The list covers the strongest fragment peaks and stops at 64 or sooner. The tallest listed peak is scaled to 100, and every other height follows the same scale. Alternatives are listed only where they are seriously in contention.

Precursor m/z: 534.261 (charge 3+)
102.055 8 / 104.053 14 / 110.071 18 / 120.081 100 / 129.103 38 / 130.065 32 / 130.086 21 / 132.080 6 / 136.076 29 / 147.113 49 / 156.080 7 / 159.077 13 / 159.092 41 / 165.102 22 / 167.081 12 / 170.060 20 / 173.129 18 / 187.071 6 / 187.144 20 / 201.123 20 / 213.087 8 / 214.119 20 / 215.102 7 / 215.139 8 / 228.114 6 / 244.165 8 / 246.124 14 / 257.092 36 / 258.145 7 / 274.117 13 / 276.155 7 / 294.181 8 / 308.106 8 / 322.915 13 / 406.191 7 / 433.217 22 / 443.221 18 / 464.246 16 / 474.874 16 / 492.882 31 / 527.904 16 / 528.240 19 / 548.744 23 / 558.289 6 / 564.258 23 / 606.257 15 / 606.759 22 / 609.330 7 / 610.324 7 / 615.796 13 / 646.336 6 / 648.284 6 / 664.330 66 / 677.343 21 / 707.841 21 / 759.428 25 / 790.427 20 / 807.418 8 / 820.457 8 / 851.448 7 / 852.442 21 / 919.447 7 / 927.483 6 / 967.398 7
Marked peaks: y1 +K 147.113, y4 +SGD 406.191, y6 +SA 564.258, y7 +L 677.343, y8 +L 790.427, y9 +H 927.483, y9^2+ 464.246, y11^2+ +ST 558.289, y12^2+ +D 615.796, y13^2+ +P 664.330, y13^3+ 443.221, y14^2+ +S 707.841, b2 +WS 274.117, y1-H2O 129.103, y1-NH3 130.086, a2 246.124, H immonium 110.071, W immonium 159.092
Interpretation: WSPDSTHLLSASGDK
Chance of being right: 99%
Calculated monoisotopic mass: 1599.7529 Da; Cleavages seen: 10 of 14; Protein match: WD repeat-containing protein 1 (WDR1, O75083); Precursor neutral mass: 1599.761 Da; Order not fixed by the main ion series: S5-T6, S10-A11, S12-D14

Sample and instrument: Sample: Homo sapiens. Conditions of this sample: material: colorectal tissue, microdissected cells (FFPE); clinical group: adenoma. Precursors were fragmented using HCD.